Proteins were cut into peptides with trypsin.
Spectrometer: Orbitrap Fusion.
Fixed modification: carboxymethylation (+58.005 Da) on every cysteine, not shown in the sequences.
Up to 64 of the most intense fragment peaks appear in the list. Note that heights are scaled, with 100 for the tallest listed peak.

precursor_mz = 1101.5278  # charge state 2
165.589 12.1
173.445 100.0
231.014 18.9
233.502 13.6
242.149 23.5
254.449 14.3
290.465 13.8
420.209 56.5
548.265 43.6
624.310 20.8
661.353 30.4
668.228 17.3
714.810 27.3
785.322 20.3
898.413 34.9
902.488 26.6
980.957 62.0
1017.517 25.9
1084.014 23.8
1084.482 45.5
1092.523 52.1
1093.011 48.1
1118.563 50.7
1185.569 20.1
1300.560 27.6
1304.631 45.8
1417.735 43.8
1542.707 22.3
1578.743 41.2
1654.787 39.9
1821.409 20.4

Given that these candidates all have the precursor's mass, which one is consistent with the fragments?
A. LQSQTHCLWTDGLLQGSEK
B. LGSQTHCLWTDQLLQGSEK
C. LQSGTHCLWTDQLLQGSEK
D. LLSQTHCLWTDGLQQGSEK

C = LQSGTHCLWTDQLLQGSEK.

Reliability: 99%
Annotated peaks: [(420.209, "y4"), (548.265, "y5"), (661.353, "y6"), (902.488, "y8"), (1017.517, "y9"), (1118.563, "y10"), (1304.631, "y11"), (1417.735, "y12"), (1578.743, "y13"), (980.957, "y17²⁺"), (242.149, "b2"), (624.310, "b6"), (785.322, "b7"), (898.413, "b8"), (1084.482, "b9"), (1300.560, "b11"), (714.810, "b12²⁺"), (1654.787, "b14"), (1092.523, "parent-H2O²⁺"), (1093.011, "parent-NH3²⁺")]